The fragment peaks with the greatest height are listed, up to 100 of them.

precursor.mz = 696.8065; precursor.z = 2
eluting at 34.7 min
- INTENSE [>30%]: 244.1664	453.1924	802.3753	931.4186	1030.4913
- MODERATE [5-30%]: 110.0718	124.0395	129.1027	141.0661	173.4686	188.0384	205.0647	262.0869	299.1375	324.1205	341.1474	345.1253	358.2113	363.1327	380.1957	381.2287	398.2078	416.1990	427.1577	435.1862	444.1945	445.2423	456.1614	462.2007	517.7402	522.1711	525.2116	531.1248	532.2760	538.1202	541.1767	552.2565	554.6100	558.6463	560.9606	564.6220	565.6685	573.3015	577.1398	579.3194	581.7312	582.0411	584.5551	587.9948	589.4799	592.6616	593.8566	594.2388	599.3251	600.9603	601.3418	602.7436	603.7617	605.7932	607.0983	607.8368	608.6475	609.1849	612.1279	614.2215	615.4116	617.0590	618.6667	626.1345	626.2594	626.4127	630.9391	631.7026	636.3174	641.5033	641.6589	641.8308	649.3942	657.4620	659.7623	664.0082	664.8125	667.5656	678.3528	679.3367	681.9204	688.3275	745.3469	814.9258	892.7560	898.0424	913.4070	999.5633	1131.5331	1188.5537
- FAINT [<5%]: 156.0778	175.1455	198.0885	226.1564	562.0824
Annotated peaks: y1-H2O = 129.1027, b2-CH4SO = 141.0661, b3-CH4SO = 198.0885, b2 = 205.0647, y2-H2O = 226.1564, y2 = 244.1664, b3 = 262.0869, b4-CH4SO = 299.1375, b4-H2O = 345.1253, y3 = 358.2113, b4 = 363.1327, b5-CH4SO = 398.2078, b5-H2O = 444.1945, y4 = 445.2423, b5 = 462.2007, y5 = 573.3015, prec-CH4SO 2+ = 664.8125, y6 = 688.3275, y7 = 745.3469, y8 = 802.3753, y9-H2O = 913.4070, y9 = 931.4186, y10 = 1030.4913, y11 = 1131.5331, y12 = 1188.5537
Peptide: GM[Oxidation]GTVEGGDQSNPK
Match confidence: 0.99
Modifications: oxidation on M2 | Calculated mass: 1391.5987 Da | Precursor error: -0.2 ppm | Intensity explained: 40% | Source protein: Treacle protein (TCOF1, Q13428) | Organism: Homo sapiens | Measured neutral mass: 1391.598 Da | Order not shown by the fragments: G1-M2, P13-K14

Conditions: Material from Homo sapiens was analysed. Doxycycline-induced BirA-Rho GTPase, 50 uM biotin 16 h, RIPA lysis, streptavidin pulldown, gel stacking band, trypsin digestion, nanoLC 3 h gradient, Orbitrap Fusion HCD, Mascot search. Conditions of this sample: material: immortalized podocytes, streptavidin pulldown; treatment: BioID bait Rac1; genotype: wild type. Protease: trypsin. Measured on Orbitrap Fusion.